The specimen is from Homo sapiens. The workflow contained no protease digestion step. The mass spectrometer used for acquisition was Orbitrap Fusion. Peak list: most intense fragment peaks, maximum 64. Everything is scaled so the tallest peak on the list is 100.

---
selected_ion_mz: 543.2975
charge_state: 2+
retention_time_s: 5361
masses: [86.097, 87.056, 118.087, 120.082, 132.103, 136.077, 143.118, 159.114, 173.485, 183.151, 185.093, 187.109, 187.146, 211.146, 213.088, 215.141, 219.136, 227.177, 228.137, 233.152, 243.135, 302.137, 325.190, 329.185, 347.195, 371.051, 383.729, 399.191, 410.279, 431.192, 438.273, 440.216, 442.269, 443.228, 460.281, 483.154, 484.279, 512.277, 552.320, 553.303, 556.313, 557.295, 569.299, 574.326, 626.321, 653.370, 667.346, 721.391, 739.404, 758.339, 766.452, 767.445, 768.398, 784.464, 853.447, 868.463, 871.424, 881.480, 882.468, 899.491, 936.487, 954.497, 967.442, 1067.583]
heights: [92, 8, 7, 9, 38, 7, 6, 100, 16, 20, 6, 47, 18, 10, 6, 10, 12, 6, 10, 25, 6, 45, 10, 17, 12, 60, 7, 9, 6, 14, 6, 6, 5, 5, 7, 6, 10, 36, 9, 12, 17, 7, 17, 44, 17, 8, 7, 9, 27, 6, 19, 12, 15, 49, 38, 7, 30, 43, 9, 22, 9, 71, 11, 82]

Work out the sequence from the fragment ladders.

At charge 2+, a precursor m/z of 543.2975 gives a neutral mass of 1084.580 Da.

y ladder (C-terminus first), start = water + proton (19.018):
y1 132.103: +113.085 = L/I
y2 233.152: +101.049 = T
y3 347.195: +114.043 = N
y4 460.281: +113.086 = L/I
y? 574.326: +114.045 = possibly N, or G + G
y? 784.464: +210.138 = possibly L/I + P (order not shown)
y? 899.491: +115.027 = D
Last y ion to MH+: 186.10 = possibly W, or S + V (order not shown)

b ions read from the N-terminal end; the starting point is a proton (1.007):
b2 187.109: +186.102 = possibly S + V (order not shown)
b3 302.137: +115.028 = D
b4 399.191: +97.054 = P
b5 512.277: +113.086 = L/I
b6 569.299: +57.022 = G
b7 626.321: +57.022 = G
b8 739.404: +113.083 = L/I
b9 853.447: +114.043 = N
b10 954.497: +101.050 = T
What remains between the final b ion and the whole peptide (MH+, less water)? 113.08 = L/I

From these steps alone: [186.102 Da]DPLGGLNTL. Each L may be isoleucine.

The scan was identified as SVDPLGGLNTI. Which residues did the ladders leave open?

186.102 = SV (calculated 186.100)
Total: 1084.576 Da calculated, 1084.580 Da from the precursor.

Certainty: very high, 99%
Peaks accounted for: imm(L/I) = 86.097, imm(N) = 87.056, y1 = 132.103, a2 = 159.114, internal PL-CO = 183.151, internal DP-CO = 185.093, b2 = 187.109, internal PL = 211.146, internal DP = 213.088, y2-H2O = 215.141, internal LN = 228.137, y2 = 233.152, b3 = 302.137, internal PLGG = 325.190, y3-H2O = 329.185, y3 = 347.195, b4 = 399.191, internal PLGGL = 438.273, y4-H2O = 442.269, y4 = 460.281, a5 = 484.279, b5 = 512.277, internal PLGGLN = 552.320, y6-H2O = 556.313, y6-NH3 = 557.295, b6 = 569.299, y6 = 574.326, b7 = 626.321, b8-H2O = 721.391, b8 = 739.404, y8-H2O = 766.452, y8 = 784.464, b9 = 853.447, y9-H2O = 881.480, y9-NH3 = 882.468, y9 = 899.491, b10-H2O = 936.487, b10 = 954.497